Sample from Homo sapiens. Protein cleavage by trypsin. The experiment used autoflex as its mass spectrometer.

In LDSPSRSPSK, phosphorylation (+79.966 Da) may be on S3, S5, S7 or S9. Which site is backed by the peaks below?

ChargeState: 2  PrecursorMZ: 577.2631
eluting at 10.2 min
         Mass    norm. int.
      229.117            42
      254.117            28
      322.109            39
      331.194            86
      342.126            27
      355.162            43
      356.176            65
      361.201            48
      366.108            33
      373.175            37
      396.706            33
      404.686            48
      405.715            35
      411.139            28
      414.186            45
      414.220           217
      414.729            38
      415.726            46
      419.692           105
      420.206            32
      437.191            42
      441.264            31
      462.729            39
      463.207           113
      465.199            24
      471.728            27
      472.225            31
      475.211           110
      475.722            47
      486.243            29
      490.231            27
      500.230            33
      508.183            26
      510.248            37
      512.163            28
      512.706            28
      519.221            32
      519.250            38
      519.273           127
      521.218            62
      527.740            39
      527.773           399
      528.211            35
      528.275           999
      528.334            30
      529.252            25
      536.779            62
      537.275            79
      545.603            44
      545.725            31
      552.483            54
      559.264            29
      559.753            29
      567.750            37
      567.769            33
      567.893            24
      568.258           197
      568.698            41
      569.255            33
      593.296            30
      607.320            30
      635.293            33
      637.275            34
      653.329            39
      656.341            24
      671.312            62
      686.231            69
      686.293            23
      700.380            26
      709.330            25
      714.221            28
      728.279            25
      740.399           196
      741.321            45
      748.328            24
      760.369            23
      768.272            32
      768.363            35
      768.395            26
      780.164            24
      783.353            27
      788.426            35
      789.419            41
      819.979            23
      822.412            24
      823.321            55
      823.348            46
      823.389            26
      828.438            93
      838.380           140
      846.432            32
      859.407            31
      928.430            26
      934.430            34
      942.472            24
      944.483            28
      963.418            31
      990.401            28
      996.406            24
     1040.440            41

The modification is assigned to S7: LDSPSRS[+79.9663]PSK. b5 at 500.230 and b6 at 656.341 can be explained by S7 but not by S5. Fits S7, not S9: y3 at 331.194 and b7 at 823.348. S7, not S3, is consistent with y7 2+ at 419.692, y6 at 741.321 and y7 at 838.380.

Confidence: fairly high, 90%
Annotation:
| m/z | ion |
|---|---|
| 229.117 | b2 |
| 331.194 | y3 |
| 411.139 | int(SRS[+79.9663]) |
| 414.220 | y8-H3PO4 2+ |
| 419.692 | y7 2+ |
| 463.207 | y8 2+ |
| 471.728 | y9-H3PO4 2+ |
| 472.225 | y9-H3PO4 2+ 13C |
| 500.230 | b5 |
| 528.275 | precursor-H3PO4 2+ |
| 568.258 | precursor-H2O 2+ |
| 637.275 | y5-NH3 |
| 656.341 | b6 |
| 740.399 | y7-H3PO4 |
| 741.321 | y6 |
| 822.412 | b8-H3PO4 |
| 823.348 | b7 |
| 838.380 | y7 |
| 942.472 | y9-H3PO4 |
| 990.401 | b9-NH3 |
| 1040.440 | y9 |